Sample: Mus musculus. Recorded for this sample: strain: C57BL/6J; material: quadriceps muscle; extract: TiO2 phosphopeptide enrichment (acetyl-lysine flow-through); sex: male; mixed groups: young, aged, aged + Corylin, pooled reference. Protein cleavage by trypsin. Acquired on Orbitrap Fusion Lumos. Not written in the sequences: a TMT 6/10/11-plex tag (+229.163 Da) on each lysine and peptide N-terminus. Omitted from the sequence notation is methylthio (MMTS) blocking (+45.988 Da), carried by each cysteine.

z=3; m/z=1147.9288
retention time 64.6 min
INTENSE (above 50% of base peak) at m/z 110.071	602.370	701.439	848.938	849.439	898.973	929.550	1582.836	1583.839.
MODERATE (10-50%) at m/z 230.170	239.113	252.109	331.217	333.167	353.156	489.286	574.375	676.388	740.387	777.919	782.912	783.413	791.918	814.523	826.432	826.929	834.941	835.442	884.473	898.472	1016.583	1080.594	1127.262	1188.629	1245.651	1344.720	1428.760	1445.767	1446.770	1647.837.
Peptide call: TTGIVLDSGDGVTHNVPIYEGYALPHAIM[Oxidation]R
Estimated probability: 99%
Error: +1.3 ppm; Explained intensity: 88%; Bonds covered: 15 of 29; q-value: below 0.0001
Peak identities: {"imm(H)": 110.071, "cleaved tag": 230.170, "int TH": 239.113, "int HN": 252.109, "b1": 331.217, "int THN": 353.156, "b3": 489.286, "a4": 574.375, "b4": 602.370, "y6-CH4SO": 676.388, "b5": 701.439, "y6": 740.387, "b14-H2O++": 782.912, "b14-H2O++ isotope": 783.413, "b14++": 791.918, "b6": 814.523, "b15++": 848.938, "b15++ isotope": 849.439, "b16++": 898.472, "b16++ isotope": 898.973, "b7": 929.550, "b8": 1016.583, "y10-CH4SO": 1080.594, "b10": 1188.629, "b11": 1245.651, "b12": 1344.720, "b13": 1445.767, "b13 isotope": 1446.770, "b14": 1582.836, "b14 isotope": 1583.839}